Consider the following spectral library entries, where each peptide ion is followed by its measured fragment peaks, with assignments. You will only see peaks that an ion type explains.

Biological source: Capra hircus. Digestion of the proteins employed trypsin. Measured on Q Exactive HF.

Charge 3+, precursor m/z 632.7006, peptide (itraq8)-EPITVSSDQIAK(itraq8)
101.071=0.12[Q immonium]  147.077=0.03[internal-SS-CO]  157.061=0.06[internal-SS-H2O]  173.129=0.09[internal-TV-CO]  175.071=0.08[internal-SS]
183.149=0.06[internal-PI-CO]  187.108=0.03[internal-VS]  201.123=0.07[internal-TV]  203.066=0.08[internal-SD]  211.144=0.03[internal-PI]
244.093=0.11[internal-DQ]  270.145=0.07[internal-TVS-H2O]  272.088=0.05[internal-SSD-H2O]  288.156=0.03[internal-TVS]  290.098=0.04[internal-SSD]
294.182=0.15[internal-PIT-H2O]  305.210=0.18[whole tag]  312.192=0.05[internal-PIT]  331.124=0.05[internal-SDQ]  406.257=0.07[a1]
418.154=0.04[internal-SSDQ]  434.253=1.00[b1]  451.316=0.32[y1]  522.353=0.82[y2]  531.307=0.12[b2]
616.395=0.11[a3]  635.438=0.17[y3]  644.390=0.33[b3]  727.427=0.37[b4-H2O]  745.438=0.25[b4]
816.507=0.03[a5]  826.495=0.05[b5-H2O]  844.506=0.12[b5]  878.526=0.02[y5]  913.526=0.05[b6-H2O]
931.540=0.05[b6]  1133.595=0.06[b8]  1261.654=0.03[b9]
Assignment confidence: firm, 99%